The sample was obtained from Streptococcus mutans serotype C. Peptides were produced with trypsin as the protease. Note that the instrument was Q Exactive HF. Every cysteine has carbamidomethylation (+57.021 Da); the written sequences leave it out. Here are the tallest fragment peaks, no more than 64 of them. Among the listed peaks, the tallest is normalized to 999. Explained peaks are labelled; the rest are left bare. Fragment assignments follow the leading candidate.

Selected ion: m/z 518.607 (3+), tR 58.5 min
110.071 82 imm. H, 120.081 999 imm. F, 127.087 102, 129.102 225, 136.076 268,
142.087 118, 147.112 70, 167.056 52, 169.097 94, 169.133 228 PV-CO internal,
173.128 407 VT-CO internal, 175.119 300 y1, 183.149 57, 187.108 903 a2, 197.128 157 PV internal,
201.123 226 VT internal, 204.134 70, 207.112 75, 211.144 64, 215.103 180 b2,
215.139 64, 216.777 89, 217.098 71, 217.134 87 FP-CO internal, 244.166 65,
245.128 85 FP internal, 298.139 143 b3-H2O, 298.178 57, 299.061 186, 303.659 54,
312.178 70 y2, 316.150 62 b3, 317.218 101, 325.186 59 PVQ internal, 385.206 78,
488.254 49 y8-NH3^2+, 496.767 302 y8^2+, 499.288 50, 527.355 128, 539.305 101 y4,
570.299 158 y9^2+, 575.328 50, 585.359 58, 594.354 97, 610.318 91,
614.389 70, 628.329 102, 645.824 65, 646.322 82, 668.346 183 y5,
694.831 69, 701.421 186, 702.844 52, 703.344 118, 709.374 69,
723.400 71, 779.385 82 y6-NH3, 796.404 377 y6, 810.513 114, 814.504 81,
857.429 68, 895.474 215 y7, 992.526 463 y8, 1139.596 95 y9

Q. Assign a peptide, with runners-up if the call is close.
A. DVTVFPVQENIHR
Certainty: high
Likely interfering peptide: EIKQEIISSPLIGK (3+, m/z 518.97): y1 147.112, y2 204.134, y3 317.218, b4 499.288, y5 527.355, y6 614.389, b5 628.329, y7 701.421, y8 814.504